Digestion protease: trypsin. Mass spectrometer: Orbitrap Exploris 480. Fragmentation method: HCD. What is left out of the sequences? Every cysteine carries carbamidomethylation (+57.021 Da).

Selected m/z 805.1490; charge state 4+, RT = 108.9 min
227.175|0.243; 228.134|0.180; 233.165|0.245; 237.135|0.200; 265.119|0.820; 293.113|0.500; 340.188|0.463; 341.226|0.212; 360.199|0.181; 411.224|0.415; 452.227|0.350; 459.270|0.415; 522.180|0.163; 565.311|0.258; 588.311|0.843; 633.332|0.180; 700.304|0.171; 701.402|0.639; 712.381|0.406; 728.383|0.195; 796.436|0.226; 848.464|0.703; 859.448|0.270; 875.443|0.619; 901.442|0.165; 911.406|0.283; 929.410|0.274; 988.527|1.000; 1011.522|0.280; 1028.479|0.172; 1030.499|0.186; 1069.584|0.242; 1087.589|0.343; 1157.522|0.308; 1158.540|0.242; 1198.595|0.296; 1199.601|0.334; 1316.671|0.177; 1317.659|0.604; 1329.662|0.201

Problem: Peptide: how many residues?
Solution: Its length is 28 residues.

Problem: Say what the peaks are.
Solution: 360.199 [y3] | 459.270 [y4] | 588.311 [y5] | 701.402 [y6] | 848.464 [y7] | 1011.522 [y8] | 1329.662 [y11] | 1316.671 [y23²⁺] | 237.135 [b2] | 700.304 [b6] | 929.410 [b9] | 1028.479 [b10] | 1157.522 [b11] | 1030.499 [b19²⁺] | 911.406 [b9-H2O]

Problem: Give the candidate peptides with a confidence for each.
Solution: HVGYENAGTVEFLLDDKGNFYFIEVNAR, very high, 99%

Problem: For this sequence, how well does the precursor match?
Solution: Since the calculated m/z is 805.1452, the error works out to +4.7 ppm.

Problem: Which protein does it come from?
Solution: Pyruvate carboxylase (A0A8R2GAI3), residues 304 to 331 (not unique: other genes encoding it, 3).